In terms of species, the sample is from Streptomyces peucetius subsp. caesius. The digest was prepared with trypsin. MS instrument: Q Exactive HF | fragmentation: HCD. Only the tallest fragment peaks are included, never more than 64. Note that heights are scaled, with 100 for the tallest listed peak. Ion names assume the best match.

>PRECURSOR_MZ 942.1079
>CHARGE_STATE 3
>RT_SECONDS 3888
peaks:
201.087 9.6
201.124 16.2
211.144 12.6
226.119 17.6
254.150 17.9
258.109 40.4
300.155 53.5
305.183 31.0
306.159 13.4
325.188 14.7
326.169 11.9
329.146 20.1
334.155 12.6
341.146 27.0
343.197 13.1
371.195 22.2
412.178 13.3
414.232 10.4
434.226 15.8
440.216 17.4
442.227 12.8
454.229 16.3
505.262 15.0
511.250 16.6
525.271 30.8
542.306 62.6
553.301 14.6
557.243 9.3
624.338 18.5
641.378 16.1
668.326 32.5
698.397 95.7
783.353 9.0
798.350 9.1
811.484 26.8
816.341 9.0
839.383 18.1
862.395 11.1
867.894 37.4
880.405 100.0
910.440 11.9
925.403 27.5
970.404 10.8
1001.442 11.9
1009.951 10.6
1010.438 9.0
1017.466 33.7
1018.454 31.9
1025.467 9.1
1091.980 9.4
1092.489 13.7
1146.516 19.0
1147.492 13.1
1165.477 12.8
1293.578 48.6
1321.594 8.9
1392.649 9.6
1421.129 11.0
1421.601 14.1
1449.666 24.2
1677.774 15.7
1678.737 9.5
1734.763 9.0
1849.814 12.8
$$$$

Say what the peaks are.
305.183: y3, 434.226: y4, 505.262: y5, 668.326: y6, 783.353: y7, 880.405: y8, 1017.466: y9, 1146.516: y10, 1293.578: y11, 1392.649: y12, 1449.666: y13, 1677.774: y15, 839.383: y15^2, 867.894: y16^2, 1849.814: y17, 925.403: y17^2, 1018.454: y18^2, 1091.980: y19^2, 300.155: b3, 371.195: b4, 442.227: b5, 862.395: y8-H2O, 525.271: b6-H2O, 624.338: b7-H2O, 343.197: a4, 201.087: AE internal, 201.124: TV internal, 258.109: ADA internal, 306.159: FW-CO internal, 329.146: ADAA internal, 334.155: FW internal, 1092.489: y19^2 iso1

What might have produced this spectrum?
LADAATVFWN[Deamidated]GPMGVFEHPDYAEGTK
Confidence in the match: 0.99